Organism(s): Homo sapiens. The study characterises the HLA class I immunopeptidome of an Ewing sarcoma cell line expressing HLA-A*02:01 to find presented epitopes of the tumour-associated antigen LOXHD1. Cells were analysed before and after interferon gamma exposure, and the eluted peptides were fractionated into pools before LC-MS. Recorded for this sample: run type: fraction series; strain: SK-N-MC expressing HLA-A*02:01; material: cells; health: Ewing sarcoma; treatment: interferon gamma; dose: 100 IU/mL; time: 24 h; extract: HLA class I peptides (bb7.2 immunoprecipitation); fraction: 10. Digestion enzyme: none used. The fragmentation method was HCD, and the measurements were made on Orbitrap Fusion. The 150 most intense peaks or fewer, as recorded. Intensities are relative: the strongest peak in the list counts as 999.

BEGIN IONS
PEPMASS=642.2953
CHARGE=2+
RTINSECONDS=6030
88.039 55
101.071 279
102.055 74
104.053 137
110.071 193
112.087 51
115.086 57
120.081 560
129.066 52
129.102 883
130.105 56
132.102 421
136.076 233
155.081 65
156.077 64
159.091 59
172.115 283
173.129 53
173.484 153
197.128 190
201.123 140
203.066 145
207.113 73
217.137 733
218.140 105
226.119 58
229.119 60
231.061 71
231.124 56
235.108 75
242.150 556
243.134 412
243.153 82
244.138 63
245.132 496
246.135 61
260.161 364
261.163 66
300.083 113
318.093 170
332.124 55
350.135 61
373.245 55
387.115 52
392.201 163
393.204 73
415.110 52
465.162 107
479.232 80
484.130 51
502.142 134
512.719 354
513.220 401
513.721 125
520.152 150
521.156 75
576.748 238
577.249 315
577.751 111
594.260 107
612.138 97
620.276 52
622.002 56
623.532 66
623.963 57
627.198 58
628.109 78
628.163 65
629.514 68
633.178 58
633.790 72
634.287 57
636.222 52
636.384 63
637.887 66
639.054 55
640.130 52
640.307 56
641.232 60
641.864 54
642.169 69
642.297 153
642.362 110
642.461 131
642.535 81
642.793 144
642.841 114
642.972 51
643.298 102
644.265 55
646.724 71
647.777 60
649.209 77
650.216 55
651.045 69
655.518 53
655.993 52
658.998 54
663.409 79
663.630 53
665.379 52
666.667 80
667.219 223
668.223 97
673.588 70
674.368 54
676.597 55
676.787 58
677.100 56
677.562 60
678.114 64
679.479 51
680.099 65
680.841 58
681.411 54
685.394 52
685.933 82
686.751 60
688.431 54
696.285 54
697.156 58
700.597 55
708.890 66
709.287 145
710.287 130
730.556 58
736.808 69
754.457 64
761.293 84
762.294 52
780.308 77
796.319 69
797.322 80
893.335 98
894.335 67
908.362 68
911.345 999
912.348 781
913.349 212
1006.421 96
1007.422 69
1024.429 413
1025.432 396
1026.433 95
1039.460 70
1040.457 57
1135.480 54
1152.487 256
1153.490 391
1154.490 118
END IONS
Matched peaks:
m/z 911.345: b8
m/z 912.348: b8 13C
m/z 217.137: a2
m/z 120.081: Imm-F
m/z 242.150: y2-H2O
m/z 245.132: b2
m/z 132.102: y1
m/z 1024.429: b9
m/z 243.134: y2-NH3
m/z 1025.432: b9 13C
m/z 260.161: y2
m/z 101.071: Imm-Q
m/z 1152.487: b10
m/z 913.349: b8 13C2
m/z 318.093: int SDD
m/z 392.201: b3
m/z 642.297: prec++
m/z 709.287: b6
m/z 104.053: Imm-M
m/z 710.287: b6 13C
m/z 300.083: int SDD-H2O
m/z 465.162: int FSDD
m/z 594.260: b5
m/z 218.140: a2 13C
m/z 893.335: b8-H2O
m/z 1006.421: b9-H2O
m/z 1026.433: b9 13C2
m/z 243.153: y2-H2O 13C
m/z 479.232: b4
m/z 393.204: b3 13C
m/z 1039.460: y9
m/z 796.319: b7
m/z 1007.422: b9-H2O 13C
m/z 894.335: b8-H2O 13C
m/z 261.163: y2 13C
m/z 244.138: y2-NH3 13C
m/z 246.135: b2 13C
m/z 350.135: int FSD
m/z 1040.457: y9 13C
m/z 332.124: int FSD-H2O
m/z 373.245: y3
m/z 88.039: Imm-D
First choice: MLFSDDSDLQL (0.99)
Elemental formula: C55H86N12O21S; Mass error: +0.7 ppm; Share of listed intensity explained: 47%; Protein: Importin subunit alpha-7 (KPNA6, O60684); Residues: 88-98; Precursor neutral mass: 1282.576 Da; Order not shown by the fragments: M1-L2